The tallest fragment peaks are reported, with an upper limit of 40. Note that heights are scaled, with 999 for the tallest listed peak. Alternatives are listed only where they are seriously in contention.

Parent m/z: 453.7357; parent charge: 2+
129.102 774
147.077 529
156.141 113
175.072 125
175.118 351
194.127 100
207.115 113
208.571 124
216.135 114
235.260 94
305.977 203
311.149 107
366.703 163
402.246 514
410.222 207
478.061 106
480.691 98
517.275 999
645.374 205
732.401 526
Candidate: SSSKDNIR, probability 99%
Modifications: none; Calculated monoisotopic mass: 905.4567 Da; Error: +0.2 ppm; Intensity explained: 67%; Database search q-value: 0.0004; Observed mass: 905.457 Da; Order not shown by the fragments: N6-I7
Fragment matches: 147.077 a2, 175.072 b2, 175.118 y1, 216.135 int SK, 366.703 y6 2+, 402.246 y3, 410.222 y7 2+, 517.275 y4, 645.374 y5, 732.401 y6

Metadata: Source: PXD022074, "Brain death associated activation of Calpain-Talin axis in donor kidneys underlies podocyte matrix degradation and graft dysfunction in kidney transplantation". The sample was obtained from Homo sapiens. The sample: run type: fraction series; material: kidney cortex biopsy, pooled; fraction: gel slice 06. Proteins were proteolysed with trypsin. Data acquired on Q Exactive HF.